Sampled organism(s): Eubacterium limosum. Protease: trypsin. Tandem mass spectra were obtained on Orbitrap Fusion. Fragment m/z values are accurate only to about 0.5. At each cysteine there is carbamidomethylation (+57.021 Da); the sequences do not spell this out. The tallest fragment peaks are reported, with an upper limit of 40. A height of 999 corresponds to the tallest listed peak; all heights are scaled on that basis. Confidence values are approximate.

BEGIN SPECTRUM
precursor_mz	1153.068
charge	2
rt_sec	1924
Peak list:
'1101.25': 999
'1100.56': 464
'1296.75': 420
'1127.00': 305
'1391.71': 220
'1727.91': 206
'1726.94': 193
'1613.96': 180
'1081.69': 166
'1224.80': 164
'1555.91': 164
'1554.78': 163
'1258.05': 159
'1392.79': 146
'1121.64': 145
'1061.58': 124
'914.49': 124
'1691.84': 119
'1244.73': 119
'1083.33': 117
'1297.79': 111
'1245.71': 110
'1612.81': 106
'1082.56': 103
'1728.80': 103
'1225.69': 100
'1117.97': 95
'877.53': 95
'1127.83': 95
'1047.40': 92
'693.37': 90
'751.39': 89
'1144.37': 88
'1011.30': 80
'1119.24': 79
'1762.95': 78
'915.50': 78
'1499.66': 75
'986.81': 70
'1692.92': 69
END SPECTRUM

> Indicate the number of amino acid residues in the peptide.
Length: 20 residues.

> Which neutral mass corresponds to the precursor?
With 1.00728 as the proton mass, (m/z − 1.00728) × 2 = 2304.121 Da.

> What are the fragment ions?
693.37: y6+
877.53: y8+ +AI
1081.69: y10+ +GF
1244.73: y11+ +Y
1391.71: y12+ +F
1554.78: y13+ +Y
1691.84: y14+ +H
1762.95: y15+ +A
751.39: b7+
914.49: b8+ +Y
1061.58: b9+ +F
1499.66: b13+
1612.81: b14+ +I
1726.94: b15+ +N
1144.37: parent-H2O++
915.50: b8+ 13C
1082.56: y10+ 13C
1245.71: y11+ 13C
1392.79: y12+ 13C
1555.91: y13+ 13C
1692.92: y14+ 13C
1727.91: b15+ 13C

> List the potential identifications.
1) IVSNEAHYFYGFAINPTAYK - 0.99